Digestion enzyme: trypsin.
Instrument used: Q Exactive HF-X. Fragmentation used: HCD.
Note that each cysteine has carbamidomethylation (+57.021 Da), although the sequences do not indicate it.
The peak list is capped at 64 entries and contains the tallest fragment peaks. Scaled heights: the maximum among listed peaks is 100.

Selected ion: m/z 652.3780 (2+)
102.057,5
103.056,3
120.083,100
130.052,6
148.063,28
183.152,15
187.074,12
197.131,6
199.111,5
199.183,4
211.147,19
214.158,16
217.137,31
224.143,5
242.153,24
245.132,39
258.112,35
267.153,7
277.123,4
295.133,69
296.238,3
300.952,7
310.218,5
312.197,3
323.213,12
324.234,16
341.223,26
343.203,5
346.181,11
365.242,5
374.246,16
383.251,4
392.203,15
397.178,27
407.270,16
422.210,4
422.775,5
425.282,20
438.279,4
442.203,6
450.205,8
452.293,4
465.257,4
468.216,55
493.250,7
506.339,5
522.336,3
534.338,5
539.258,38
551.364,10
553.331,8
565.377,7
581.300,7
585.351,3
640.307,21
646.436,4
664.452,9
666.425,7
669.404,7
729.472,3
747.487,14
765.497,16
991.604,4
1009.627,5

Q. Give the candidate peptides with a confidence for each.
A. QIVPIITPFFE
Certainty: very strong

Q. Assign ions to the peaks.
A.
imm E 102.057
imm F 120.083
y1-H2O 130.052
y1 148.063
internal PI-CO 183.152
internal VP 197.131
internal TP 199.111
internal PI 211.147
a2 214.158
internal PF-CO 217.137
b2-H2O 224.143
b2 242.153
internal PF 245.132
y2-H2O 277.123
y2 295.133
internal IVP 310.218
internal ITP 312.197
b3-H2O 323.213
internal PII 324.234
b3 341.223
internal TPF 346.181
internal PFF 392.203
internal PIIT 425.282
b4 438.279
y3 442.203
internal TPFF 493.250
internal PIITP 522.336
b5-NH3 534.338
y4 539.258
b5 551.364
y5 640.307
b6-H2O 646.436
b6 664.452
internal PIITPF 669.404
b7-H2O 747.487
b7 765.497
b9-H2O 991.604
b9 1009.627

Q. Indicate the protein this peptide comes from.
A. inorganic diphosphatase (ppaC, A0A2X0QK27, Brochothrix thermosphacta), residues 307 to 317; number of other genes with the same peptide: 1.

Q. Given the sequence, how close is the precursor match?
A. We calculate m/z 652.3685, so the error is +14.6 ppm.